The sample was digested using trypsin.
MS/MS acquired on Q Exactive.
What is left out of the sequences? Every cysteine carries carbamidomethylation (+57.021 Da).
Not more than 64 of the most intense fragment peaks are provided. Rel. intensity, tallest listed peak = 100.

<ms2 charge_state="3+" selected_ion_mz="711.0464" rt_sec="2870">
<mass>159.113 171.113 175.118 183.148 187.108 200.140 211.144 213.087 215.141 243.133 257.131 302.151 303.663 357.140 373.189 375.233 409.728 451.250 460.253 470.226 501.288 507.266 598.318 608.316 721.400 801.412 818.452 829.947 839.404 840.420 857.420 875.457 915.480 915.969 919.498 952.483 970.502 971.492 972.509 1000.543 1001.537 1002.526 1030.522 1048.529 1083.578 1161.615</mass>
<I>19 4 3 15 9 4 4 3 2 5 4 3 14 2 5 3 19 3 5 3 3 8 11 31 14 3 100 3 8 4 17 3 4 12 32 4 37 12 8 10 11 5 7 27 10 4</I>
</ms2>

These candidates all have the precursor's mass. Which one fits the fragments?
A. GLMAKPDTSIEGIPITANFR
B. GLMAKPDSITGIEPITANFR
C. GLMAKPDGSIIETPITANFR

C fits best.

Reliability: 0.99
Assignments:
* 175.118 = y1
* 507.266 = y4
* 608.316 = y5
* 721.400 = y6
* 818.452 = y7
* 409.728 = y7(2+)
* 919.498 = y8
* 460.253 = y8(2+)
* 1048.529 = y9
* 1161.615 = y10
* 915.480 = y17(2+)
* 171.113 = b2
* 302.151 = b3
* 373.189 = b4
* 501.288 = b5
* 857.420 = b9
* 970.502 = b10
* 1083.578 = b11
* 801.412 = y7-17
* 451.250 = y8-18(2+)
* 1030.522 = y9-18
* 972.509 = y18-17(2+)
* 839.404 = b9-18
* 952.483 = b10-18
* 183.148 = internal PI-28
* 200.140 = internal AK
* 211.144 = internal PI
* 213.087 = internal PD
* 243.133 = internal IE
* 357.140 = internal PDGS
* 470.226 = internal PDGSI